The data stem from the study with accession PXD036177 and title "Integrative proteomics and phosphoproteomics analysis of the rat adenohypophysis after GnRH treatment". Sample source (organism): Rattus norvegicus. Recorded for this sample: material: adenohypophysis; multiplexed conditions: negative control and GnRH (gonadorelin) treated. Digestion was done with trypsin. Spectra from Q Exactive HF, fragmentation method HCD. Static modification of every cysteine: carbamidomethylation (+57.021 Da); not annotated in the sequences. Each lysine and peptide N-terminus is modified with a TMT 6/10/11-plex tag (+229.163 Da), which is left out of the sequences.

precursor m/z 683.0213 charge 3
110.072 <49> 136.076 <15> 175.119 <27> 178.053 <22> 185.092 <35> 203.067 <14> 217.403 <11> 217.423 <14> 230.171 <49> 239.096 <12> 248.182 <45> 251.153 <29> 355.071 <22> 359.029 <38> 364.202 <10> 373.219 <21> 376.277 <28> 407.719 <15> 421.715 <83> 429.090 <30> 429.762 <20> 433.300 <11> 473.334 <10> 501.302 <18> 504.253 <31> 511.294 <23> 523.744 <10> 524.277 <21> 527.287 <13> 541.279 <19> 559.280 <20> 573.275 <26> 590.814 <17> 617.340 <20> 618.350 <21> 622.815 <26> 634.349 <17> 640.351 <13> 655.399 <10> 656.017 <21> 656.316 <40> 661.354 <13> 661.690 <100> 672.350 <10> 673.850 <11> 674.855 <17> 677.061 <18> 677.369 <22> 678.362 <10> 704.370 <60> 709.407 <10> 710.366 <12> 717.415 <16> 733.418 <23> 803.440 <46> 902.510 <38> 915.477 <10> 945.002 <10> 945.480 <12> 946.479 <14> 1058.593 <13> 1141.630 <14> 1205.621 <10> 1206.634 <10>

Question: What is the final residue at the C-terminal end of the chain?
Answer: Arginine, i.e. R.

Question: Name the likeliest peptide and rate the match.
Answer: RDPEDM(ox)GVVVSLGTGNR - 99%

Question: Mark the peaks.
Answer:
175.119  y1
230.171  cleaved tag
251.153  b2²⁺
364.202  b4²⁺
421.715  b5²⁺
501.302  b2
504.253  y5
523.744  b7²⁺
573.275  b8²⁺
617.340  y6
622.815  b9²⁺
661.690  precursor-CH4SO³⁺
672.350  b10²⁺
704.370  y7
710.366  b4-NH3
803.440  y8
902.510  y9
1058.593  y11
1141.630  y12-CH4SO
1205.621  y12
1206.634  y12 M+1